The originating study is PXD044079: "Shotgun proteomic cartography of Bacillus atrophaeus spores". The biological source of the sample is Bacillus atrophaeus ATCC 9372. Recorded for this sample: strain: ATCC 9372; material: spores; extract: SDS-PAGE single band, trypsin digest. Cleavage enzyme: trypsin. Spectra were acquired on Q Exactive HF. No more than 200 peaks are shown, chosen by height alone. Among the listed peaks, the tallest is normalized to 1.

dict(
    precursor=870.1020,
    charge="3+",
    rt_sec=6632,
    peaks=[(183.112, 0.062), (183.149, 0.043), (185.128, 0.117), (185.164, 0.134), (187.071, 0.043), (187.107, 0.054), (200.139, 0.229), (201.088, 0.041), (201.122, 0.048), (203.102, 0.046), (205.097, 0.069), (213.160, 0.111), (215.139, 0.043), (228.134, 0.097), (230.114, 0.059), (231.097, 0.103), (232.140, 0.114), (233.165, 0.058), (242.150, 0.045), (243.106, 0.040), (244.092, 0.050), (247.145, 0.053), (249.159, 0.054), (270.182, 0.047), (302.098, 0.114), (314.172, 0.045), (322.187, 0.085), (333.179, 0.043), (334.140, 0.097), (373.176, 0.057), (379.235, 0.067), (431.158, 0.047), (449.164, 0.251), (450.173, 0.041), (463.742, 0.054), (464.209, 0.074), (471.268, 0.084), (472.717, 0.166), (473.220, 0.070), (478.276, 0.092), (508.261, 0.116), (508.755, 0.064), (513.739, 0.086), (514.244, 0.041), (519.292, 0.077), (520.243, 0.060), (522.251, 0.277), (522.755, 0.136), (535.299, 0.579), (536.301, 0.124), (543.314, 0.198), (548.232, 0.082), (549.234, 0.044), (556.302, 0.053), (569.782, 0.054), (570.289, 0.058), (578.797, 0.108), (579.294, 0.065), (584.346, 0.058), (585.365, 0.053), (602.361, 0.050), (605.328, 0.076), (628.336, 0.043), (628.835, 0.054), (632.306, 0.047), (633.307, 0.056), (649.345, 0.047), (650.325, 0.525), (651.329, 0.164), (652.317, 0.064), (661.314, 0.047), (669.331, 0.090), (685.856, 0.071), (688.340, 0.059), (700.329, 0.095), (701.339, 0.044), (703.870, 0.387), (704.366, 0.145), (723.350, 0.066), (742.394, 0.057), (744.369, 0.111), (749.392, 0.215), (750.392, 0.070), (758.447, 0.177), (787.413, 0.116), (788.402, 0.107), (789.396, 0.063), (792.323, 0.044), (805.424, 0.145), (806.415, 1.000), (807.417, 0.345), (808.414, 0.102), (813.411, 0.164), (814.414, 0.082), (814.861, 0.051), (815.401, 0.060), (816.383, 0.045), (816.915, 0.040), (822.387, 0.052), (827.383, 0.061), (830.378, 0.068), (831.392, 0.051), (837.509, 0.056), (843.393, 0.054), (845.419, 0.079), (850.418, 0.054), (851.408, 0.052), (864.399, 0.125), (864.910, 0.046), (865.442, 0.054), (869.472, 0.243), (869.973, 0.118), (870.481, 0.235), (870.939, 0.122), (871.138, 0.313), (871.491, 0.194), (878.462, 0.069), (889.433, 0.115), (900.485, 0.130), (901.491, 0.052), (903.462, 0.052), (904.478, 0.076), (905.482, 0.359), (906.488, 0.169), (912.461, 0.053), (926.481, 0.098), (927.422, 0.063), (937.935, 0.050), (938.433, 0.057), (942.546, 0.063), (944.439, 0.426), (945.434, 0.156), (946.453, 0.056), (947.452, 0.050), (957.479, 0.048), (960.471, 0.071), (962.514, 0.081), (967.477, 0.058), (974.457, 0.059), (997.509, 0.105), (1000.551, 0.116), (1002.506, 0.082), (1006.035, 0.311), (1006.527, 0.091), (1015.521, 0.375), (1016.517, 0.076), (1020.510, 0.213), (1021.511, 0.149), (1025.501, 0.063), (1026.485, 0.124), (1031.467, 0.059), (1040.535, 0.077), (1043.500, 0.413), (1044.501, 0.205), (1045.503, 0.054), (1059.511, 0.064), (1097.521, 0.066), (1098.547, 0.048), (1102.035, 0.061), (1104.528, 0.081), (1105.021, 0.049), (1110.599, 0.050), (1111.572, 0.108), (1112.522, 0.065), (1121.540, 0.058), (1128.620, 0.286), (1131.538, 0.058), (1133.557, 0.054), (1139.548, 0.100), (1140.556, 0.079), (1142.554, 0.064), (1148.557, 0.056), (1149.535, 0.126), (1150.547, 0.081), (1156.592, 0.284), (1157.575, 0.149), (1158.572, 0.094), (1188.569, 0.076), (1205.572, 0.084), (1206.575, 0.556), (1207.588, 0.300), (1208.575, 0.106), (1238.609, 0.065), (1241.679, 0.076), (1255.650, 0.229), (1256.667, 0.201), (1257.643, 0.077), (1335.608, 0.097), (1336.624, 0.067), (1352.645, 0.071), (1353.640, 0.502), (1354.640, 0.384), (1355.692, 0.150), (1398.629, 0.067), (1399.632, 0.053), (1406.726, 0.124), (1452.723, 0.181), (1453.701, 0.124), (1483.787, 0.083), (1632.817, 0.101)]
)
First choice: TELKNDENVLVFGEDVGVN[Deamidated]GGVFR
Assignment confidence: high
Formula: C114H178N30O40 | Backbone bonds with an ion: 15 of 23 | Protein: Pyruvate dehydrogenase (E1 subunit beta) (BATR1942_05065, A0ABN3ZBK5) | Location: 16-39 | Species: Bacillus atrophaeus | Measured neutral mass: 2607.284 Da
Fragment matches: y2 at 322.187 | y4 at 478.276 | y5 at 535.299 | y6 at 650.325 | y7 at 749.392 | y8 at 806.415 | y9 at 905.482 | y10 at 1020.510 | y12 at 1206.575 | y13 at 1353.640 | y14 at 1452.723 | b2 at 231.097 | b7 at 830.378 | b8 at 944.439 | b8 2+ at 472.717 | b9 at 1043.500 | b9 2+ at 522.251 | b10 at 1156.592 | b10 2+ at 578.797 | b11 at 1255.650 | b11 2+ at 628.336 | y8-NH3 at 789.396 | y10-H2O at 1002.506 | y11-H2O at 1131.538 | y12-H2O at 1188.569 | b8-NH3 2+ at 464.209 | b9-NH3 2+ at 513.739 | b10-NH3 at 1139.548 | b23-H2O 2+ at 1208.575 | a2 at 203.102 | int. VL-CO at 185.164 | int. GE at 187.071 | int. FG at 205.097 | int. VL at 213.160 | int. EN at 244.092 | int. VF at 247.145 | int. GED at 302.098 | int. FGE at 334.140 | int. FGED at 449.164 | b8 2+ iso1 at 473.220 | b9-NH3 2+ iso1 at 514.244 | b9 2+ iso1 at 522.755 | y5 iso1 at 536.301 | b10 2+ iso1 at 579.294 | b11 2+ iso1 at 628.835 | y6 iso1 at 651.329 | y7 iso1 at 750.392 | y8 iso1 at 807.417 | y8 iso2 at 808.414 | y9 iso1 at 906.488 | y10 iso1 at 1021.511 | b9 iso1 at 1044.501 | b9 iso2 at 1045.503 | b10-NH3 iso1 at 1140.556 | y12 iso1 at 1207.588 | y13 iso1 at 1354.640